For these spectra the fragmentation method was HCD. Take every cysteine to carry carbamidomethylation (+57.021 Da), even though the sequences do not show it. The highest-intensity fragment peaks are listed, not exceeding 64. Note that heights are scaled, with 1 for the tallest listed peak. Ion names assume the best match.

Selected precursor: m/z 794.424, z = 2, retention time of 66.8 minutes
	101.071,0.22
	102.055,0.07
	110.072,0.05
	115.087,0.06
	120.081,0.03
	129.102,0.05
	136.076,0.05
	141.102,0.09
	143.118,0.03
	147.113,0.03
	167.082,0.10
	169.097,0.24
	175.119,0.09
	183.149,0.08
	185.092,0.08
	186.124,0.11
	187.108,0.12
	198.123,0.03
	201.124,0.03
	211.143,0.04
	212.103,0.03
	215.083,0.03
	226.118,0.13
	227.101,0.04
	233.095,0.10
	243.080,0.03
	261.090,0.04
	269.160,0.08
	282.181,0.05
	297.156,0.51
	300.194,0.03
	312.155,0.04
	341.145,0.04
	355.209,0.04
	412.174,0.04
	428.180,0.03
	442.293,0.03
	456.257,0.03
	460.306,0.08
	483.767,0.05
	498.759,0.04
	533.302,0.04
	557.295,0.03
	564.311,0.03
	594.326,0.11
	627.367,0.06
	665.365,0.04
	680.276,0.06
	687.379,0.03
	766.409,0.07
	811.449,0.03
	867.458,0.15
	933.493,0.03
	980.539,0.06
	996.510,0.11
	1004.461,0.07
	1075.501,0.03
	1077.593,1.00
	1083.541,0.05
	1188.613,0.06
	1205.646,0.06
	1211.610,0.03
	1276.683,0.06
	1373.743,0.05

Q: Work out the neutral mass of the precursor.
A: That works out to 1586.833 Da: (m/z − 1.00728) × 2.

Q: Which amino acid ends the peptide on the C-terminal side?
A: Arginine [R].

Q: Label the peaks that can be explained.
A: 1077.593 (y9), 297.156 (int PAQ), 101.071 (imm Q), 867.458 (y7), 187.108 (a2), 594.326 (y10-18^2), 175.119 (y1), 102.055 (imm E), 766.409 (y6), 1205.646 (y10), 1276.683 (y11), 980.539 (y8), 1373.743 (y12), 665.365 (y5), 312.155 (b3), 687.379 (y12^2), 120.081 (imm F), 564.311 (y4)

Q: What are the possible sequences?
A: DVPAQPITTTFLER, probability 0.99